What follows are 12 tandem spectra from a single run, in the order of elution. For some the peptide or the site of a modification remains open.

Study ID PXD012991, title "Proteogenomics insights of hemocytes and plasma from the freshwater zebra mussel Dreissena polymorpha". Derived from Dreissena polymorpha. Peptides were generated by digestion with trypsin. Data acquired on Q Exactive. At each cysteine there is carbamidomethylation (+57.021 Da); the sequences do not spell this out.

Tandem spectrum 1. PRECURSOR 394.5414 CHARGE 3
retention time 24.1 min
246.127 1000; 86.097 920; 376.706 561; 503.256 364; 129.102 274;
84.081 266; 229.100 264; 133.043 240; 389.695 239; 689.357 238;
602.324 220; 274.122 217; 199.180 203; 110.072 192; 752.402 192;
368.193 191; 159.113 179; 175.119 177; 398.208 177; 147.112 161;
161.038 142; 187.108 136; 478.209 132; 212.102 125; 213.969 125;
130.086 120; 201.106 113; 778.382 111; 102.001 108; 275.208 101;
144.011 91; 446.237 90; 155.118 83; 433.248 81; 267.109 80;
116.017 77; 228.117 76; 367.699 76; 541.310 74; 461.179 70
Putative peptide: no reliable match

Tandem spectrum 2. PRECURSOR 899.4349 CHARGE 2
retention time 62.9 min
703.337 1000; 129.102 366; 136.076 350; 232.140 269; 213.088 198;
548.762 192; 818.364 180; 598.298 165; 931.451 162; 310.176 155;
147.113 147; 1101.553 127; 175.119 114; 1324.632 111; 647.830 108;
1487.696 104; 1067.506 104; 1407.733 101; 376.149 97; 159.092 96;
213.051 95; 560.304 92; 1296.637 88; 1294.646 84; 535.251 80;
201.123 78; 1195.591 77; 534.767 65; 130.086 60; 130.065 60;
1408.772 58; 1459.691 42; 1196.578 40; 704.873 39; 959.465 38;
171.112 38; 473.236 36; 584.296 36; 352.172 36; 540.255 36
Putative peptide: DLIDRNPENWAYYK at M+1
Probability: 85%
Modified residues: none
Matched intensity: 33%
Cleavages seen: 4 of 13
Identified fragments:
ion	m/z
y1-H2O	129.102
y1-NH3	130.086
Imm-Y	136.076
y1	147.113
Imm-W	159.092
a2	201.123
y2	310.176
y3	473.236
b9	1067.506
a11	1296.637
b11	1324.632
a12	1459.691
b12	1487.696

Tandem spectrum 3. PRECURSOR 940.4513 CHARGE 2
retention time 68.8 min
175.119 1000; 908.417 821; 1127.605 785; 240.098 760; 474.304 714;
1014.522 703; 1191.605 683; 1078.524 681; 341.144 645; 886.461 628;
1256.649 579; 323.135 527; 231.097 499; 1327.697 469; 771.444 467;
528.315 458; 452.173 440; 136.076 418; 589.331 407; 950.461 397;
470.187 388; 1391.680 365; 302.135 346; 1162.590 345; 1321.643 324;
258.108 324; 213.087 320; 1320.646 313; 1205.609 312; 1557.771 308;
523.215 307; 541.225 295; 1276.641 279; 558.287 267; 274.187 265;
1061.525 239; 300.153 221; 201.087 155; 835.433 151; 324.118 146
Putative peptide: EQTEAELQDM(+15.99)VDSIVR at M+1
Probability: 90%
Modified residues: oxidation on M10
Matched intensity: 68%
Cleavages seen: 11 of 15
Identified fragments:
ion	m/z
y1	175.119
int EA	201.087
int TE-H2O	213.087
int TE	231.097
b2-H2O	240.098
b2	258.108
y2	274.187
int TEA	302.135
b3-H2O	341.144
b4-H2O	470.187
y4	474.304
b5-H2O	541.225
y5	589.331
y7	835.433
y8-CH4SO	886.461
y8	950.461
y9-CH4SO	1014.522
y9	1078.524
y10-CH4SO	1127.605
y10	1191.605
y11-CH4SO	1256.649
y11	1320.646
y11 13C	1321.643
y12	1391.680
y14-CH4SO	1557.771

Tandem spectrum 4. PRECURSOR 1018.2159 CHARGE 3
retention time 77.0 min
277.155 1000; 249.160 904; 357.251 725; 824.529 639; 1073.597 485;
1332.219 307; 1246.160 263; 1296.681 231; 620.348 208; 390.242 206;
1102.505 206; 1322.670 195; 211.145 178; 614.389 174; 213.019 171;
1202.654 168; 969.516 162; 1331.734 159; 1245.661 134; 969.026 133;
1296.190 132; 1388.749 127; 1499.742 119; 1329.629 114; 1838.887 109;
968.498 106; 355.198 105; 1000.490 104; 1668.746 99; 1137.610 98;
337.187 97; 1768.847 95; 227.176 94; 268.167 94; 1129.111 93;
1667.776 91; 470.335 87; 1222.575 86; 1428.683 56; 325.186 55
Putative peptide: YLIATSEQPIAAFHRDEWVPIGSLPIK at M+1
Probability: 65%
Runners-up: YLIATSEQ(+0.98)PIAAFHRDEWVPIGSLPIK (prob. 25%)
A deamidated peptide is hard to tell from a heavier isotope of the unmodified one.
Identified fragments for the leading candidate:
ion	m/z
int PI	211.145
int LI	227.176
a2	249.160
int PIG	268.167
b2	277.155
int PIGS	355.198
y3	357.251
b3	390.242
y4	470.335
y6	614.389
y8	824.529
y19^2	1073.597
y20-NH3^2	1129.111
y22^2	1245.661
y22^2 13C	1246.160
y23^2	1296.190
y23^2 13C	1296.681

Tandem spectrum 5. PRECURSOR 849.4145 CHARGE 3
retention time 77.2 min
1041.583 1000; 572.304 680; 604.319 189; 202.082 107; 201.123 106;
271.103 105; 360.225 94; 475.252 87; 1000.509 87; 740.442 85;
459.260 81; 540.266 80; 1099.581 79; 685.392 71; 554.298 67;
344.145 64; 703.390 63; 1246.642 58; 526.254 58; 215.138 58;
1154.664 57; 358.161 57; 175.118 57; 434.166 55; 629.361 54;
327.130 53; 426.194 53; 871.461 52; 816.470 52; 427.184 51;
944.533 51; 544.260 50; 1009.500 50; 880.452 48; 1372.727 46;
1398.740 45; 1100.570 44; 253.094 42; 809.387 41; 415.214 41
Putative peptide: GTGQPEN(+0.98)KIDCEIIMMVGLPASGK
Probability: 40%
Runners-up: GTGQ(+0.98)PENKIDCEIIMMVGLPASGK (prob. 15%)
Identified fragments for the leading candidate:
ion	m/z
b4-NH3	327.130
y5	459.260
y7	629.361

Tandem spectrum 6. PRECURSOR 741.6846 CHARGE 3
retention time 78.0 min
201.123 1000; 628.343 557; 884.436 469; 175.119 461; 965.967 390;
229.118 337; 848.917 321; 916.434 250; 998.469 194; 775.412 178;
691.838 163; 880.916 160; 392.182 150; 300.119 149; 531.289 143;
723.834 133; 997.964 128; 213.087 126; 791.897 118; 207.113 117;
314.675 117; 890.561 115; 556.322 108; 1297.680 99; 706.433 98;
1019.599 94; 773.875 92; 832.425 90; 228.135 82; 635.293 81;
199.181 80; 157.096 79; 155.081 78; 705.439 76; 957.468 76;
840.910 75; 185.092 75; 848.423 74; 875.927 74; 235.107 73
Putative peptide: no reliable match

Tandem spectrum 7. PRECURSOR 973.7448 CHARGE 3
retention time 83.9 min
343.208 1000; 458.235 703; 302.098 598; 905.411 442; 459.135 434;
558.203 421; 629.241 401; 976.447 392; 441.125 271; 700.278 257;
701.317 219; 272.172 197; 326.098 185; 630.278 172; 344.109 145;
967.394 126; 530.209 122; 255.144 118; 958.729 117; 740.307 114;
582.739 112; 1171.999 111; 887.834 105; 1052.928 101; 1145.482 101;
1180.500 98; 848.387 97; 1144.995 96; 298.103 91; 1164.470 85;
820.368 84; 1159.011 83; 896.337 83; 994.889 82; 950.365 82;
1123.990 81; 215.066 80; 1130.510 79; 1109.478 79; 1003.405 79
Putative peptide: CDDEVAALVVDNGSGMCKAGFAGDDAPR + a sodium ion in place of a proton (+21.982 Da) (site open)
Probability: 40%
Identified fragments:
ion	m/z
y2-NH3	255.144
y2	272.172
int DDA	302.098
y3	343.208
y4	458.235
y6	630.278
y7	701.317
y8	848.387
b8	896.337
y9	905.411
y10	976.447
b22^2	1145.482

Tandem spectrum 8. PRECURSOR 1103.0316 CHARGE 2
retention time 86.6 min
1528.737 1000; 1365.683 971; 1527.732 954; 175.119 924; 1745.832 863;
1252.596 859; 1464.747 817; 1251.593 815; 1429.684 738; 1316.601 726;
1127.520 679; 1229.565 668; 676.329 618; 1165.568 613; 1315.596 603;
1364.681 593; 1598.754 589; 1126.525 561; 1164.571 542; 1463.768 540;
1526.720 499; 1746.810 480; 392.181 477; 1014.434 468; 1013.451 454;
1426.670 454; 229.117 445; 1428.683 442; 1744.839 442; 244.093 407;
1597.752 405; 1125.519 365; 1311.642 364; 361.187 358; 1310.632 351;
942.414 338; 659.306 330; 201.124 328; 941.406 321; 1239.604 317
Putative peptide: DLYANTVLSGGTTM(+15.99)FSGIADR
Probability: 40%
Identified fragments:
ion	m/z
y1	175.119
a2	201.124
b2	229.117
y3	361.187
b3	392.181
y12-CH4SO	1164.571
y12-CH4SO 13C	1165.568
y13-CH4SO	1251.593
y13-CH4SO 13C	1252.596
y13	1315.596
y13 13C	1316.601
y14-CH4SO	1364.681
y14-CH4SO 13C	1365.683
y14	1428.683
y14 13C	1429.684
y15	1527.732
y15 13C	1528.737

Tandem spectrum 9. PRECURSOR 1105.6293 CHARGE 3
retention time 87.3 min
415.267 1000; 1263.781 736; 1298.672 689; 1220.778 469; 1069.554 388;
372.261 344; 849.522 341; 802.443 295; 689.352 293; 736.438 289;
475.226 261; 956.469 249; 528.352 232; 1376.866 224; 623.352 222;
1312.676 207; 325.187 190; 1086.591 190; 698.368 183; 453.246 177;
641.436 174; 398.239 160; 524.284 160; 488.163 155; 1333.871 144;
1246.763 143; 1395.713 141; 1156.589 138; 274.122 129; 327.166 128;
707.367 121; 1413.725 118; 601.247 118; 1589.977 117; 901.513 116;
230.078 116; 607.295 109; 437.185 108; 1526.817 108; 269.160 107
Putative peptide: NDEELNKLLSGVTIAQGGVLPNIQAVLLPK(+43.01)K
Probability: 90%
Modified residues: carbamylation on K30
Matched intensity: 57%
Cleavages seen: 15 of 30
Identified fragments:
ion	m/z
b2	230.078
int PK(+43.01)	269.160
int LPN	325.187
y3-NH3	398.239
y3	415.267
int PNIQ	453.246
b4	488.163
int PNIQA	524.284
y4	528.352
b5	601.247
int PNIQAV	623.352
y5	641.436
b13^2	707.367
b8	956.469
b9	1069.554
b10	1156.589
y11-NH3	1246.763
y11	1263.781
b12	1312.676
y12	1376.866
b13-H2O	1395.713
b13	1413.725
b14	1526.817
y15	1589.977

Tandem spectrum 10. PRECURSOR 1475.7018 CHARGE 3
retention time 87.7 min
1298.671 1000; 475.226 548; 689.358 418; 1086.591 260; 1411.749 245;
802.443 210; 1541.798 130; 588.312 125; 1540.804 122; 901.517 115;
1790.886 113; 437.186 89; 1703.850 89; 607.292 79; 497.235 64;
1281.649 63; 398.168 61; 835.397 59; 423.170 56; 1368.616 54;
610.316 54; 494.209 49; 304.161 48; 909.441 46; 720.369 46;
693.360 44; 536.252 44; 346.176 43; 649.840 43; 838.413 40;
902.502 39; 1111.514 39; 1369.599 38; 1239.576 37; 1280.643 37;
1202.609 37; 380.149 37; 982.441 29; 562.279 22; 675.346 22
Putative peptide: LCYVALDFDQEM(+15.99)QIASTSSSLEKSYELPDGQVITIGNER at M+2
Probability: 80%
Runners-up: LCYVALDFEQEM(+15.99)RTAASSSSLEKSYELPDGQVITIGNER at M+2 (prob. 10%)
The evidence is split between these peptides.
Identified fragments for the leading candidate:
ion	m/z
y2	304.161
int PDGQ	398.168
int CYV	423.170
b3	437.186
y4	475.226
int CYVA	494.209
int PDGQV	497.235
b4	536.252
y5	588.312
b5	607.292
int PDGQVI	610.316
y12^2	649.840
y6	689.358
b6	720.369
y7	802.443
b7	835.397
y8	901.517
y10	1086.591
y22-H2O^2	1202.609
y12-H2O	1280.643
y12-NH3	1281.649
y12	1298.671
y13	1411.749
y14	1540.804
y14 13C	1541.798
y15	1703.850
y16	1790.886

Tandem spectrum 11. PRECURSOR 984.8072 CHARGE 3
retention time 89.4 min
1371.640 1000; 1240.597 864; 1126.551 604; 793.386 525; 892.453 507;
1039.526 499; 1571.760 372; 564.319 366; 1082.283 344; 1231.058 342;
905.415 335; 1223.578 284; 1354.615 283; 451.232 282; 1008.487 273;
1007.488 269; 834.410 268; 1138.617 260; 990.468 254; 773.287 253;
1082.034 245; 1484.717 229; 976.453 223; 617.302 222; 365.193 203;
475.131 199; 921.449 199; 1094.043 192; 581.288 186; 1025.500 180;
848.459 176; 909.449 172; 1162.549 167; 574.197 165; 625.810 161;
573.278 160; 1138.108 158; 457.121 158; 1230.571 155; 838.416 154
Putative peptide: unassigned

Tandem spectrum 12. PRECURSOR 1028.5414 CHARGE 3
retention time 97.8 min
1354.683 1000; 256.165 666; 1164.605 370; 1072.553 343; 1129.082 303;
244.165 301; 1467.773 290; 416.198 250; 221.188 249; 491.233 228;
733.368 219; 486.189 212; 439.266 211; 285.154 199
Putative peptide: VVGAGMAGLAIAYELAQ(+0.98)IGHNVTILEMQGR
Probability: 80%
Identified fragments:
ion	m/z
b3	256.165
int VGAG	285.154
y4	491.233
y6	733.368
y19^2	1072.553
y20^2	1129.082
y21^2	1164.605
y12	1354.683
y13	1467.773